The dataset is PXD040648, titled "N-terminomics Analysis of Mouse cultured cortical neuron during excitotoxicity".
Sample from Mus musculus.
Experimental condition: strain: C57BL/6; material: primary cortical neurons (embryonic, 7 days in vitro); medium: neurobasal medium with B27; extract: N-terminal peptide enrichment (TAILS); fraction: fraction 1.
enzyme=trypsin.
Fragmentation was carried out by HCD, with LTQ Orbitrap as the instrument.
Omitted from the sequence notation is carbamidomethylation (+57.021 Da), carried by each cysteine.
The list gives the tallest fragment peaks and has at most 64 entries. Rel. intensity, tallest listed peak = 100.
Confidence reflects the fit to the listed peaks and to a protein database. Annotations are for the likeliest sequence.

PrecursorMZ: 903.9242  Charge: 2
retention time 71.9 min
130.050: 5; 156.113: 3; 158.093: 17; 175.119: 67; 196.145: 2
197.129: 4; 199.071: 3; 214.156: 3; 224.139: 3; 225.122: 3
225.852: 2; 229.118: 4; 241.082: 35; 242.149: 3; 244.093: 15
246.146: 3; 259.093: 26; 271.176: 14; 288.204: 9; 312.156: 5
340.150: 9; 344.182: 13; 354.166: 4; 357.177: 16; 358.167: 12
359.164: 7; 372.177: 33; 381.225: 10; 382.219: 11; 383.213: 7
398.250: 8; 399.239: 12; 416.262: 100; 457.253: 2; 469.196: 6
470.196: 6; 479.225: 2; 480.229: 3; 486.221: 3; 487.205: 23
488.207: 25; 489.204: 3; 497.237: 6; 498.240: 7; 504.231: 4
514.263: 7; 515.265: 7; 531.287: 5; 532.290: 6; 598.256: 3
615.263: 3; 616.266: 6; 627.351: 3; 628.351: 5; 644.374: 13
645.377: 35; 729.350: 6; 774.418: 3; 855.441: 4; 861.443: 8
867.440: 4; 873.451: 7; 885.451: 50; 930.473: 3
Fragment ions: no assignments
Proposed peptides: no confident match